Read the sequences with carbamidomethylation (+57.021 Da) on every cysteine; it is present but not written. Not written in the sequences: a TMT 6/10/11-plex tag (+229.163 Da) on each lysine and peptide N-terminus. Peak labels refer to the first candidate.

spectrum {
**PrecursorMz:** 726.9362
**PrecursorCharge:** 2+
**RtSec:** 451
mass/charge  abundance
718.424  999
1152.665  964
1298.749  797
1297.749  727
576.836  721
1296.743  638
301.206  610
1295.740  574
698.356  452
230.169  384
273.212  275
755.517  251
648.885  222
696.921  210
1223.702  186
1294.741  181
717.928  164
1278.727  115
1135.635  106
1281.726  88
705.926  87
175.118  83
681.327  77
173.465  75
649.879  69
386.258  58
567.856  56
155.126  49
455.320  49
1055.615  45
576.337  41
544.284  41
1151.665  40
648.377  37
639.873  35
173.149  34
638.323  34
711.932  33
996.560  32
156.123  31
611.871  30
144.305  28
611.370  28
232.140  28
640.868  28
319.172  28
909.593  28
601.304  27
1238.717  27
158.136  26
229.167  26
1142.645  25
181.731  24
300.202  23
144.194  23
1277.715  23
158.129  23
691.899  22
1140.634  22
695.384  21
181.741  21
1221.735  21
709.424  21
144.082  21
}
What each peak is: 175.118 (y1); 232.140 (y2); 319.172 (y3); 544.284 (y5); 601.304 (y6); 698.356 (y7); 1055.615 (y8); 1152.665 (y9); 576.836 (y9 2+); 301.206 (b1); 755.517 (b3); 909.593 (b5); 567.856 (b7 2+); 1221.735 (b8); 611.370 (b8 2+); 681.327 (y7-NH3); 1135.635 (y9-NH3); 273.212 (a1); 717.928 (precursor-H2O 2+); 718.424 (precursor-NH3 2+); 455.320 (int. PK); 230.169 (cleaved tag); 611.871 (b8 2+ iso1)
Assignment: APKPGPQSGR (99%)
Formula: C58[13C]8H111N17[15N]2O17
Calculated monoisotopic mass: 1451.8614 Da
Explained intensity: 53%
Backbone bonds with an ion: 8 of 9
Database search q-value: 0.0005
Source protein: Uncharacterized protein (CTHT_0052320, G0SDM6)
Location: 283-292
Order not fixed by the main ion series: P6-Q7

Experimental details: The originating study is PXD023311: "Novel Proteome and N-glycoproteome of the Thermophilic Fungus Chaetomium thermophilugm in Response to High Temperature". Organism(s): Thermochaetoides thermophila. Experimental condition: strain: CGMCC 3.17990; material: mycelium; medium: CCM medium; time: 3 days growth; temperature: 30, 50 and 55 °C mixed in one TMT set; fraction: 11. Digestion enzyme: trypsin. Spectra were recorded on Q Exactive Plus using HCD fragmentation.